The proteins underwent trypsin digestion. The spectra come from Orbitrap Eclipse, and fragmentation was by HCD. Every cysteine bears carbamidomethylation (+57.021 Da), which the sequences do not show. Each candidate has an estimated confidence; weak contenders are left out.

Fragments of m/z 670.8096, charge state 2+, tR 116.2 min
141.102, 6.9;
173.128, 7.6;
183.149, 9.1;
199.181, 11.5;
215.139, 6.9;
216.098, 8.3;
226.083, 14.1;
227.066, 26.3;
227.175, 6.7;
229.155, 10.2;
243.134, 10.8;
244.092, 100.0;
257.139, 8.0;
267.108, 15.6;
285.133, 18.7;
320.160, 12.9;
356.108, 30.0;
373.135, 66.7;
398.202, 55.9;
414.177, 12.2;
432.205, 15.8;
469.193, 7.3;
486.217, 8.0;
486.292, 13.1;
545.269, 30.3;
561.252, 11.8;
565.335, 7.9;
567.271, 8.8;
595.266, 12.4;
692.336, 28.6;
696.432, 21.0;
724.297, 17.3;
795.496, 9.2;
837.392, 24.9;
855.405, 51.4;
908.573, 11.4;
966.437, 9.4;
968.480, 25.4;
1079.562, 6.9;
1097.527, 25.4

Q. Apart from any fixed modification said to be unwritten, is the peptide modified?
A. No reportable modification.

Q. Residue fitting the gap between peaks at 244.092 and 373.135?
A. A difference of 129.043 is observed; it matches glutamate (E), residue mass 129.043.

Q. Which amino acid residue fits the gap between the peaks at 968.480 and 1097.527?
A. Subtraction gives 129.047, which matches the residue mass of glutamate (E) (129.043).

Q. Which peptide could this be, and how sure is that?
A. DQELYFFHEL
Probability: 0.99

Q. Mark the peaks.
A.
- 216.098: a2+
- 226.083: b2-H2O+
- 227.066: b2-NH3+
- 243.134: y2-H2O+
- 244.092: b2+
- 257.139: int(FH-CO)
- 267.108: int(HE)
- 285.133: int(FH)
- 356.108: b3-NH3+
- 373.135: b3+
- 398.202: y3+
- 414.177: int(FHE)
- 432.205: int(FFH)
- 469.193: b4-NH3+
- 486.217: b4+
- 545.269: y4+
- 595.266: int(YFFH)
- 692.336: y5+
- 837.392: y6-H2O+
- 855.405: y6+
- 968.480: y7+
- 1097.527: y8+

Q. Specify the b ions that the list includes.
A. b2, b3 and b4.